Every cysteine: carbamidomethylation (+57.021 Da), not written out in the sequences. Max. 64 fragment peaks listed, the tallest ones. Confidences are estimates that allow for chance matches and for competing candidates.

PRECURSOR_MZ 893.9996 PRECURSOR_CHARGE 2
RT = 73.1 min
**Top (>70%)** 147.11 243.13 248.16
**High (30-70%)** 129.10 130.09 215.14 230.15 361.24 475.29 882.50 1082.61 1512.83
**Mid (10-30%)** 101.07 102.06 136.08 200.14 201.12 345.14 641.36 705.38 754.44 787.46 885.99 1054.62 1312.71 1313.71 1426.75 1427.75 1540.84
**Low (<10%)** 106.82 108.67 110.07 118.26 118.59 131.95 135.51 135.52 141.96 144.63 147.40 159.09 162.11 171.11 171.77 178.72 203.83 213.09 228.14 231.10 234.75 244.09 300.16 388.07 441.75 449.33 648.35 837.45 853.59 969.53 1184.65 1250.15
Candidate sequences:
1) IEIERLQSLTENLTK [near certain, 99%]
Mods: none | Elemental formula: C77H135N21O27 | Explained intensity: 75% | Bonds covered: 11 of 14 | Species: Mus musculus | Neutral mass: 1785.985 Da | Order not shown by the fragments: I3-R5, T10-E11
Fragment ions: Imm-Q = 101.07, Imm-E = 102.06, y1-H2O = 129.10, y1-NH3 = 130.09, y1 = 147.11, int(NL-CO) = 200.14, int(SL) = 201.12, int(TE-H2O) = 213.09, a2 = 215.14, int(NL) = 228.14, y2-H2O = 230.15, int(TE) = 231.10, b2 = 243.13, int(EN) = 244.09, y2 = 248.16, int(TEN) = 345.14, y3 = 361.24, b7^2+ = 441.75, y4 = 475.29, b5 = 641.36, y6 = 705.38, b6 = 754.44, y14^2+ = 837.45, b7 = 882.50, b8 = 969.53, a9 = 1054.62, b9 = 1082.61, b11 = 1312.71, b11 M+1 = 1313.71, b12 = 1426.75

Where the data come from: The sample comes from Mus musculus. Experimental condition: fraction: SAX fraction pH 3. The peptides come from proteins digested with trypsin. Fragmented using HCD.